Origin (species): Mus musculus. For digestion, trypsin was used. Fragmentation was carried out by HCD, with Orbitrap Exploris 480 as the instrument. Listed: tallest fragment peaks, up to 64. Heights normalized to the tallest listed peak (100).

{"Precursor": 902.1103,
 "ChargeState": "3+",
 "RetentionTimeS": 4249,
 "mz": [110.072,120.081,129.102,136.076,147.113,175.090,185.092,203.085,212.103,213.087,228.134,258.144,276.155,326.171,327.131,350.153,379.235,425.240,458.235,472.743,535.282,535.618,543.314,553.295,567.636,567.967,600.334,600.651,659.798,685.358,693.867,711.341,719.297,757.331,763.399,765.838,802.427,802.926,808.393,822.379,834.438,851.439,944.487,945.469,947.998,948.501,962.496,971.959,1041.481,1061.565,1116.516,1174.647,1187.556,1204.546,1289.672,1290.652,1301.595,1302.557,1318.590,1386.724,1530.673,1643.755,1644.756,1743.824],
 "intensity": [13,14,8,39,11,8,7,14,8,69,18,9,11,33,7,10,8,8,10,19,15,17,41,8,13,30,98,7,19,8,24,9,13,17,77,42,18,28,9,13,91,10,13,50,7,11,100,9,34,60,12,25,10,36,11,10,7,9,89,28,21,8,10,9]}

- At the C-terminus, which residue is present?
  Lysine, written K.

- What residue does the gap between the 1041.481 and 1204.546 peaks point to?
  Spacing 163.065 -> tyrosine (Y), residue mass 163.063.

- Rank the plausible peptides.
  MAFIHPATGDYNPDLVQAYGPGLEK 0.99

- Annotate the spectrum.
  147.113: y_1
276.155: y_2
543.314: y_5
600.334: y_6
763.399: y_7
834.438: y_8
962.496: y_9
1061.565: y_10
1174.647: y_11
1289.672: y_12
1386.724: y_13
693.867: y_13++
203.085: b_2
350.153: b_3
1041.481: b_10
1204.546: b_11
1318.590: b_12
659.798: b_12++
1530.673: b_14
765.838: b_14++
1643.755: b_15
822.379: b_15++
129.102: y_1-H2O
258.144: y_2-H2O
944.487: y_9-H2O
945.469: y_9-NH3
472.743: y_9-H2O++
685.358: y_13-NH3++
757.331: b_14-NH3++
175.090: a_2
185.092: internal PD-CO
212.103: internal NP
213.087: internal PD
228.134: internal VQ
326.171: internal PDL
327.131: internal NPD
425.240: internal PDLV
553.295: internal PDLVQ
110.072: H immonium
120.081: F immonium
136.076: Y immonium
1644.756: b_15 13C

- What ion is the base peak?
  At m/z 962.496 the ion is y_9, which denotes the last 9 residues (QAYGPGLEK), charge 1+.

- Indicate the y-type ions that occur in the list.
  y1, y2, y5, y6, y7, y8, y9, y10, y11, y12 and y13.

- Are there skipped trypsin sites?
  It has none.